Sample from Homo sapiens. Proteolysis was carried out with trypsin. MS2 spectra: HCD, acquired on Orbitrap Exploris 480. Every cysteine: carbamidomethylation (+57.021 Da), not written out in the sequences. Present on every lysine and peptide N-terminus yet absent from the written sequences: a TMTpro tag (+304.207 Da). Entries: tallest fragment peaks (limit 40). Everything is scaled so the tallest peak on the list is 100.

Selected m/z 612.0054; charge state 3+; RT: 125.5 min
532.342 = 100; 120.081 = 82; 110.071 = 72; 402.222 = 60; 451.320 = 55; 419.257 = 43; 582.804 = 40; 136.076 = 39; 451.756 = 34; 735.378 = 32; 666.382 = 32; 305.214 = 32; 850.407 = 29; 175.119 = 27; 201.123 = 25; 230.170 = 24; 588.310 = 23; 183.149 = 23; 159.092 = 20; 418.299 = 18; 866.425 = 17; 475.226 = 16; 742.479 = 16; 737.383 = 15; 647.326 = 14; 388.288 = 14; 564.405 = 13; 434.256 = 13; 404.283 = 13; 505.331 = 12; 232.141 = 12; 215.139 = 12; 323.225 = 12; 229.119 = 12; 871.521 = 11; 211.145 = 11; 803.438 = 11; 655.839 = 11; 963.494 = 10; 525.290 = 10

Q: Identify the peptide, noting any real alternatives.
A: NLPLELDFLNEGR
Est. probability: 99%
Also possible: none close

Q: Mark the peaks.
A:
mz,ion
120.081,immonium F
175.119,y(1)+
232.141,y(2)+
305.214,tag ion
419.257,b(1)+
475.226,y(4)+
532.342,b(2)+
588.310,y(5)+
735.378,y(6)+
742.479,b(4)+
850.407,y(7)+
871.521,b(5)+
963.494,y(8)+

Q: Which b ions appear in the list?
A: b1, b2, b4 and b5.

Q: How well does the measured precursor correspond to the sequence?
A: Taking 612.0058 as the calculated m/z, the error equals -0.7 ppm.